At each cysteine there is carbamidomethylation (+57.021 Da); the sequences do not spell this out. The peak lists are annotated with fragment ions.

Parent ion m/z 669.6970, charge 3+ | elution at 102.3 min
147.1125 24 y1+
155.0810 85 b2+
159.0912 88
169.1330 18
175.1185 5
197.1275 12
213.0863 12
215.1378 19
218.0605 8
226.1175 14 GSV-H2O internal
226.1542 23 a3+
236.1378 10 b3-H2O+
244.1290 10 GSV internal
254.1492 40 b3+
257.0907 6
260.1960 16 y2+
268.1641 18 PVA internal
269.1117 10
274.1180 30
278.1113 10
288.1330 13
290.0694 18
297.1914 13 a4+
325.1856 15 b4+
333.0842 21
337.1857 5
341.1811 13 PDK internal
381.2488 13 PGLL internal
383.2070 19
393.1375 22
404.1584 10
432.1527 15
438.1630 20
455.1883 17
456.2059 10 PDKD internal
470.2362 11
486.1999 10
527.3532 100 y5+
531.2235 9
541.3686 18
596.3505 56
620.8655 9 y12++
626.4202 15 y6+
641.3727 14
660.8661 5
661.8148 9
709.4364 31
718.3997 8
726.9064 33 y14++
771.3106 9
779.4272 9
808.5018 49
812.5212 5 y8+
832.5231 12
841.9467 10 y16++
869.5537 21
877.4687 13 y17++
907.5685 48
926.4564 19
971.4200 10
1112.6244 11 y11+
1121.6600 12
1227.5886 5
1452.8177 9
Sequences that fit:
1. GPVATEPDKDQGSVVPGLLK - high, 99%
Modifications: none | Calculated monoisotopic mass: 2006.0684 Da | Precursor neutral mass: 2006.069 Da | Stretches of unproven order: G1-P2, T5-E6, P7-D8, D10-G12, S13-V14, P16-L18

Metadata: Organisms in this study: Macaca mulatta and Rattus norvegicus. Enzyme used for proteolysis: trypsin. Recorded on Q Exactive.